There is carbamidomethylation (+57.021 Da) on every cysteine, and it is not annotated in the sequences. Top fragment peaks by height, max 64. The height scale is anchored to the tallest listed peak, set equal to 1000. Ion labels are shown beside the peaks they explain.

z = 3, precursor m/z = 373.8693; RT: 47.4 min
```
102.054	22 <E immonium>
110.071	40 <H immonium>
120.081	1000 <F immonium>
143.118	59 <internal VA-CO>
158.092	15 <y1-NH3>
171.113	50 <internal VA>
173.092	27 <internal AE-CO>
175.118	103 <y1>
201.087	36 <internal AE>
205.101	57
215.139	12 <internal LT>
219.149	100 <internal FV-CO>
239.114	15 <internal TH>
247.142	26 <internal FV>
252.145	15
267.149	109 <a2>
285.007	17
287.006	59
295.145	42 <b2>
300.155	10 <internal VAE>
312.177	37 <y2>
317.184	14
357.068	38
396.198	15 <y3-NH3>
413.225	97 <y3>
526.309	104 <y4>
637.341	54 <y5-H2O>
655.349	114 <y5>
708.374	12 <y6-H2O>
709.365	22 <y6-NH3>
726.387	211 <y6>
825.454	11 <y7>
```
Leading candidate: FFVAELTHR, probability 0.99
Chemical formula: C53H78N14O13
Mass error: -1.1 ppm
From protein: Aminopeptidase (HMPREF9195_01601, A0AA87NSB9)

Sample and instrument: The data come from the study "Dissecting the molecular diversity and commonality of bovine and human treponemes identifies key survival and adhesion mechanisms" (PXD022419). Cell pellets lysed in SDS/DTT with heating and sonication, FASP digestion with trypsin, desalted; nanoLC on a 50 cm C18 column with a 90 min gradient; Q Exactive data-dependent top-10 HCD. Recorded for this sample: material: cell pellet. The proteins underwent trypsin digestion. Note that the instrument was Q Exactive.